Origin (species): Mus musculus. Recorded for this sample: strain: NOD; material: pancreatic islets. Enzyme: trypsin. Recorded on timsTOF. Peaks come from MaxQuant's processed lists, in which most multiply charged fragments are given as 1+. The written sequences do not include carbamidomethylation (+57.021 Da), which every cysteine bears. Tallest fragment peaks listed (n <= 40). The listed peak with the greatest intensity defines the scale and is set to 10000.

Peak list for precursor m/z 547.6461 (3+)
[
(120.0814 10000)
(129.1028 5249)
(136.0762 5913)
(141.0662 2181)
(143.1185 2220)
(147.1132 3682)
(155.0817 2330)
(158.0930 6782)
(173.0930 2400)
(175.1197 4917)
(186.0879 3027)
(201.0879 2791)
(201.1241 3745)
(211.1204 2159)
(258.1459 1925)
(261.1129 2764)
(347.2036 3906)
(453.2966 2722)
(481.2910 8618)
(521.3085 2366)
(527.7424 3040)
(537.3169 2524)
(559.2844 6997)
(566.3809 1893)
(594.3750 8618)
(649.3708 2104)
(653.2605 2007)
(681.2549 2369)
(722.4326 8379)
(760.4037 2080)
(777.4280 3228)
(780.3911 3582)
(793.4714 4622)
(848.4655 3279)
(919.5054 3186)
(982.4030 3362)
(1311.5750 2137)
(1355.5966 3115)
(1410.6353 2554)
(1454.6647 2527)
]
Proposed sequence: ARPGVLQAAQQFNIK (confidence 99%)
Elemental formula: C73H121N23O20 | Precursor error: +0.4 ppm | Explained intensity: 49% | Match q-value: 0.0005 | Neutral mass: 1639.916 Da | Residues the ladder does not order: A1-V5, F12-I14
Peak labels:
[
(120.0814 10000) [immonium F]
(129.1028 5249) [y1-H2O]
(136.0762 5913) [?]
(141.0662 2181) [?]
(143.1185 2220) [?]
(147.1132 3682) [y1]
(155.0817 2330) [int PG]
(158.0930 6782) [?]
(173.0930 2400) [?]
(175.1197 4917) [?]
(186.0879 3027) [?]
(201.0879 2791) [?]
(201.1241 3745) [?]
(211.1204 2159) [b2-NH3]
(258.1459 1925) [?]
(261.1129 2764) [?]
(347.2036 3906) [?]
(453.2966 2722) [a5]
(481.2910 8618) [b5]
(521.3085 2366) [y4]
(527.7424 3040) [?]
(537.3169 2524) [?]
(559.2844 6997) [?]
(566.3809 1893) [a6]
(594.3750 8618) [b6]
(649.3708 2104) [y5]
(653.2605 2007) [?]
(681.2549 2369) [?]
(722.4326 8379) [b7]
(760.4037 2080) [y6-NH3]
(777.4280 3228) [y6]
(780.3911 3582) [?]
(793.4714 4622) [b8]
(848.4655 3279) [y7]
(919.5054 3186) [y8]
(982.4030 3362) [?]
(1311.5750 2137) [?]
(1355.5966 3115) [?]
(1410.6353 2554) [?]
(1454.6647 2527) [?]
]